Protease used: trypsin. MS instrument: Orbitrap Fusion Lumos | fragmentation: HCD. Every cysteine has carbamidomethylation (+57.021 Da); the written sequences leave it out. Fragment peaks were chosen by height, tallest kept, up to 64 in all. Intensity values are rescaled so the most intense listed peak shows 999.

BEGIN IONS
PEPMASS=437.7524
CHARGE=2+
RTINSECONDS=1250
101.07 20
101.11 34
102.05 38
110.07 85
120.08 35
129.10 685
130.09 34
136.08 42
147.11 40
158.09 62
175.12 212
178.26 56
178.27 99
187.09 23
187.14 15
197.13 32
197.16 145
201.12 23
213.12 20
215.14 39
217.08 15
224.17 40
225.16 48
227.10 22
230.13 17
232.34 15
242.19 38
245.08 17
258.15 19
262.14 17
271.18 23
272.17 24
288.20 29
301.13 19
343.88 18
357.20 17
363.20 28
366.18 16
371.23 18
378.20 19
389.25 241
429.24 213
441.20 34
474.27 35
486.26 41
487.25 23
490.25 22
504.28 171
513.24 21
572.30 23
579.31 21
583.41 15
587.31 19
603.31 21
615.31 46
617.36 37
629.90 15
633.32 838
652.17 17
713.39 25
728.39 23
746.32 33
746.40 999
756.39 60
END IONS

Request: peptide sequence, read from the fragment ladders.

From precursor m/z 437.7524 and charge 2+, the neutral mass comes to 873.490 Da.

With water plus a proton (19.018) as the starting point, the y ladder from the C-terminus reads:
y1 175.12: +156.10 = R
y2 288.20: +113.08 = L/I
y3 389.25: +101.05 = T
y4 504.28: +115.03 = D
y5 633.32: +129.04 = E
y6 746.40: +113.08 = L/I
Going from the last y ion to the whole peptide (MH+): 128.10 = K

From a start of one proton (1.007), the b ions read from the N-terminal end:
b2 242.19: +241.18 = a gap consistent with K + L/I
b3 371.23: +129.04 = E
b4 486.26: +115.03 = D
b5 587.31: +101.05 = T
Gap from the last b ion to MH+ - H2O: 269.18 = a gap consistent with L/I + R

The match is KLEDTIR (calculated mass 873.492 Da). Telling L from I takes more than these masses.

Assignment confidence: near certain
Fragment annotation: y6 746.40 | y5 633.32 | y3 389.25 | p-NH3²⁺ 429.24 | y1 175.12 | y4 504.28 | y1-NH3 158.09 | b2-NH3 225.16 | y5-H2O 615.31 | b4 486.26 | b2-H2O 224.17 | internal TI 215.14 | b2 242.19 | imm E 102.05 | a1 101.11 | internal TI-H2O 197.13 | y2 288.20 | y2-NH3 271.18 | y4-NH3 487.25 | y6-H2O 728.39 | b5 587.31 | b3 371.23 | internal ED 245.08 | internal DT 217.08 | internal TI-CO 187.14